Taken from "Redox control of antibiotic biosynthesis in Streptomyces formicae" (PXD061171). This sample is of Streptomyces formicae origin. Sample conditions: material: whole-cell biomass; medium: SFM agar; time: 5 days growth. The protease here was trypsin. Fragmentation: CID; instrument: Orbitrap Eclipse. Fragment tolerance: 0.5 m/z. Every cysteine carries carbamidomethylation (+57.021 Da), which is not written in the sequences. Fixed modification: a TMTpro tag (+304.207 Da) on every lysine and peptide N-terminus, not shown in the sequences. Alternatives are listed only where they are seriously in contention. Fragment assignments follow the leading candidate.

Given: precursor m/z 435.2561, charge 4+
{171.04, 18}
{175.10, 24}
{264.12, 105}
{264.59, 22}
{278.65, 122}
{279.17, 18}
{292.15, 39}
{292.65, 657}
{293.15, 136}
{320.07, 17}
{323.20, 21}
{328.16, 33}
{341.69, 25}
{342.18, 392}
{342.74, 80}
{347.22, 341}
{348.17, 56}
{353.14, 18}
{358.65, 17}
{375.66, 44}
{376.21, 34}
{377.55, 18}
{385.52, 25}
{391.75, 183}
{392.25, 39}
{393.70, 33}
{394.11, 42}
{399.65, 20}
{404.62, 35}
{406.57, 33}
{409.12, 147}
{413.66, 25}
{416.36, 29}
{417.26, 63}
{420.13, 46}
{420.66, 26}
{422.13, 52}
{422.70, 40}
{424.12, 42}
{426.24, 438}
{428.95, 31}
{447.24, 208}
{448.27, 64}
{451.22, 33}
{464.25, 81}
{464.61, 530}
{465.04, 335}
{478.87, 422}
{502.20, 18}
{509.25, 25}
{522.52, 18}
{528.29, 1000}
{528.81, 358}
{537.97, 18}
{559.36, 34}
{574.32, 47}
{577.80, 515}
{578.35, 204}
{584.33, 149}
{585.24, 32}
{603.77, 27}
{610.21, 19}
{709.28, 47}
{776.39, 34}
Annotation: 175.10 = y1 +R, 347.22 = y3 +AT, 559.36 = y5 +PD, 478.87 = y8++ +LQR, 528.29 = y9++ +V, 577.80 = y10++ +V, 376.21 = b1 +A, 447.24 = b2 +A, 584.33 = b3 +H, 292.65 = b3++, 342.18 = b4++ +V, 391.75 = b5++ +V, 426.24 = b9+++, 464.61 = b10+++ +D, 585.24 = b3 isotope
Likeliest peptide: AAHVVLQRPDATR, probability 0.99
PTMs: only the fixed ones | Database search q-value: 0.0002 | Source protein: Monooxygenase (KY5_6676, A0A291QJQ1) | Position in protein: 432-444 | Organism: Streptomyces formicae | Measured neutral mass: 1736.995 Da | Order not fixed by the main ion series: L6-R8, A11-T12